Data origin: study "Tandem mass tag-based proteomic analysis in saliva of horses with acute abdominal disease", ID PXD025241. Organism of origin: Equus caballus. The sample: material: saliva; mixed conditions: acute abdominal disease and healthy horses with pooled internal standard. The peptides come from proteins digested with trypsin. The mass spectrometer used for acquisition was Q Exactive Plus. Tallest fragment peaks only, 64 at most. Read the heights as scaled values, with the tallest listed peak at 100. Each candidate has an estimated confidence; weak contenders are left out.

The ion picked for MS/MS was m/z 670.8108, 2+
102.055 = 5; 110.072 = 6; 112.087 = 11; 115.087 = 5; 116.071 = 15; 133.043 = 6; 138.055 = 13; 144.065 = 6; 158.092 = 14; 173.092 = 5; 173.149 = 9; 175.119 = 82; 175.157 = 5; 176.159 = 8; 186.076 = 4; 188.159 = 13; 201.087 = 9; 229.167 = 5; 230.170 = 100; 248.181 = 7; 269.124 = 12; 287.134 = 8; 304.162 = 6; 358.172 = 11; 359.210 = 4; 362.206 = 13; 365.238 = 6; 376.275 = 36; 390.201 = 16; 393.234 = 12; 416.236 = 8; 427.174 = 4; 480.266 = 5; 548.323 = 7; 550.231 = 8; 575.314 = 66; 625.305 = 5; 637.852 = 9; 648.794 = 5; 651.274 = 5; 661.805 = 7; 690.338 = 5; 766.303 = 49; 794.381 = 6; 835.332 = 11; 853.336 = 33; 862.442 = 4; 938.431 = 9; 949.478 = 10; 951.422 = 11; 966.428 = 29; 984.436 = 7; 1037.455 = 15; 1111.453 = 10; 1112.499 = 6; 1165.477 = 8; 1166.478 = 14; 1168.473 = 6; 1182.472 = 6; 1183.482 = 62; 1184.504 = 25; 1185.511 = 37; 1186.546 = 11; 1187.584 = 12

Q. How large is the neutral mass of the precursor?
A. Result 1339.607 Da; calc: (m/z − 1.00728) × 2.

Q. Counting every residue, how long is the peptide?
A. 9 residues long.

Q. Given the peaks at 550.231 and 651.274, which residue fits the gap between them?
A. The separation is 101.043, consistent with threonine (T) at residue mass 101.048.

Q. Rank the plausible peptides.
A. [+229.1629]-C[+57.0215]C[+57.0215]TDSLAER
Reliability: very high, 99%

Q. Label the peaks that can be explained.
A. 102.055 = Imm-E, 112.087 = Imm-R-NH3, 133.043 = Imm-C(cam), 158.092 = y_1-NH3, 173.092 = int. AE-CO, 175.119 = y_1, 201.087 = int. AE, 230.170 = cleaved tag, 287.134 = y_2-NH3, 304.162 = y_2, 358.172 = y_3-NH3, 362.206 = a_1, 390.201 = b_1, 550.231 = b_2, 575.314 = y_5, 651.274 = b_3, 661.805 = precursor-H2O++, 690.338 = y_6, 766.303 = b_4, 835.332 = b_5-H2O, 853.336 = b_5, 938.431 = a_6, 951.422 = y_8, 966.428 = b_6, 1037.455 = b_7